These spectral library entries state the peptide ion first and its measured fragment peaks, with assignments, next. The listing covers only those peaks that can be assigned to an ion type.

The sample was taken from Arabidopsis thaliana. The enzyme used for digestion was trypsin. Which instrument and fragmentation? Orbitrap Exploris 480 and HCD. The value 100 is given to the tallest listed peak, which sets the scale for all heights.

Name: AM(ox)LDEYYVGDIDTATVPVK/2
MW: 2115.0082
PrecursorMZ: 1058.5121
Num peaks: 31
129.102 21 y1-H2O
136.076 15 Imm-Y
147.113 28 y1
155.081 7 b2-CH4SO
169.134 13 int. VP-CO
197.128 14 int. VP
219.080 80 b2
229.118 8 int. LD
261.126 11 int. M(ox)L
325.223 7 y3-H2O
332.163 14 b3
343.234 100 y3
358.161 17 int. LDE
376.152 18 int. M(ox)LD
408.140 8 int. DEY
442.302 13 y4
447.190 29 b4
576.233 20 b5
614.391 9 y6
675.297 13 b6-CH4SO
711.299 17 a6
715.433 22 y7
739.302 20 b6
830.466 11 y8
838.357 14 b7-CH4SO
902.358 12 b7
943.544 13 y9
1115.592 91 y11
1214.664 47 y12
1377.732 52 y13
1540.800 19 y14
Conf.: firm